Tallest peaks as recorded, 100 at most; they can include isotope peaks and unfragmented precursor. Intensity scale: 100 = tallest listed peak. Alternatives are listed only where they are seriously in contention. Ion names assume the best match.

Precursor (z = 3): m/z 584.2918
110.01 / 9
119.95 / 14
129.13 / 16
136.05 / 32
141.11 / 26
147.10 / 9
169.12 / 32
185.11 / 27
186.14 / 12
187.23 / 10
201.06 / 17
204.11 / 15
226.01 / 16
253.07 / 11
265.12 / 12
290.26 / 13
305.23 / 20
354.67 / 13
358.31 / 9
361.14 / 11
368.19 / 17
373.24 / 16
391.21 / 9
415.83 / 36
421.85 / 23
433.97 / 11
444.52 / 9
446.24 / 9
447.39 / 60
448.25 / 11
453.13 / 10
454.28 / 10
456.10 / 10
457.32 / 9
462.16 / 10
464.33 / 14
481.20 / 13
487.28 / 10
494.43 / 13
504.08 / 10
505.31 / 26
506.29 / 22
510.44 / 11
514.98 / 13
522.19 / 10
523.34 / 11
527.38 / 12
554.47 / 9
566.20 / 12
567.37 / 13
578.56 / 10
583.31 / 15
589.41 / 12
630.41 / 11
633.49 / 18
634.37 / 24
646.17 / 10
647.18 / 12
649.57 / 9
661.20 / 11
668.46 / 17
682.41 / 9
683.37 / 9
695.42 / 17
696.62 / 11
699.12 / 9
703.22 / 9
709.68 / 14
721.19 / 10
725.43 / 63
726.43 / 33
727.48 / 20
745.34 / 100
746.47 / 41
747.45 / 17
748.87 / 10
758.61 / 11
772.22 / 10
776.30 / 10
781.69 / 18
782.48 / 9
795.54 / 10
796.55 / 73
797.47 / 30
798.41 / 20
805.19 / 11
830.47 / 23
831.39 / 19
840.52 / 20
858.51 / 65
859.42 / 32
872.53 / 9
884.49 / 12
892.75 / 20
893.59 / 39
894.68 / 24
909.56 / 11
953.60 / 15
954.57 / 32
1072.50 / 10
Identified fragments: y1 at 147.10, y2 at 204.11, y3 at 305.23, y5 at 505.31, y6 at 668.46, y7 at 725.43, y8 at 796.55, y9 at 893.59, y9++ at 447.39, y10++ at 504.08, b2 at 265.12, b5 at 630.41, b6 at 745.34, b6++ at 373.24, b7 at 858.51, y1-H2O at 129.13, a7 at 830.47, Y immonium at 136.05, y7 isotope at 726.43, b6 isotope at 746.47, y8 isotope at 797.47, b7 isotope at 859.42, y9 isotope at 894.68
Shortlist:
1. YTLHDDIPAGYSLTGK - 99%
Modified residues: none | Molecular formula: C79H119N19O26 | Theoretical neutral mass: 1749.8574 Da | Share of listed intensity explained: 42% | Bonds covered: 11 of 15

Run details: Species of origin: Toxoplasma gondii. Protein digestion was performed with trypsin. Mass spectrometer used: Orbitrap Eclipse. Fragment m/z values are accurate only to about 0.5.